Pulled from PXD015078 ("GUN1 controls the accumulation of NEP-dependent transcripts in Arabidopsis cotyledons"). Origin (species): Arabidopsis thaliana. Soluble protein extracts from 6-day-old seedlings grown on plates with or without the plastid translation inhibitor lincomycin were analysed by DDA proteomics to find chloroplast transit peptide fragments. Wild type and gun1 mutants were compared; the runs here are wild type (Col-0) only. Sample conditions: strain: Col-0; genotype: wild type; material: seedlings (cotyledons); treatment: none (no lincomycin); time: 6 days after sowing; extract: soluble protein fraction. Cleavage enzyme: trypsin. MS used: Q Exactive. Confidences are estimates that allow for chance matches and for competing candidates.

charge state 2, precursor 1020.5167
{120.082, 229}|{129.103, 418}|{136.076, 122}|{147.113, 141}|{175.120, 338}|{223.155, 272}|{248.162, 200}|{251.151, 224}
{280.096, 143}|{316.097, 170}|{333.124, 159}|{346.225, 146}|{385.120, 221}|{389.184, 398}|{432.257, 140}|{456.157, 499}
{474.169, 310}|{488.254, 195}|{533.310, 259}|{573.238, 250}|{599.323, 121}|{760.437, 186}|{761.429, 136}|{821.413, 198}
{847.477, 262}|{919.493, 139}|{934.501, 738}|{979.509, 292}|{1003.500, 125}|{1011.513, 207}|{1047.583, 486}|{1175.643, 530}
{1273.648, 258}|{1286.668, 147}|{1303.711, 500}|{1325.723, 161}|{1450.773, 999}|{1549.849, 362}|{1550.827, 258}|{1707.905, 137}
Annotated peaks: Imm-F at 120.08, y(1) at 175.12, b(3)-17 at 316.10, b(3) at 333.12, y(4) at 432.26, b(5)-17 at 474.17, y(5) at 533.31, b(6)-17 at 573.24, y(8) at 760.44, y(9) at 847.48, y(10) at 934.50, precursor-18^2+ at 1011.51, y(11) at 1047.58, y(12) at 1175.64, y(13)-17 at 1286.67, y(13) at 1303.71, y(14) at 1450.77, y(15) at 1549.85, y(17) at 1707.91
Best hit: QGM(+15.99)SAVFQQLSSGAVTSGLR (prob. 99%)
Molecular formula: C85H142N26O30S | Theoretical neutral mass: 2039.0106 Da | Explained intensity: 58% | Backbone bonds with an ion: 12 of 19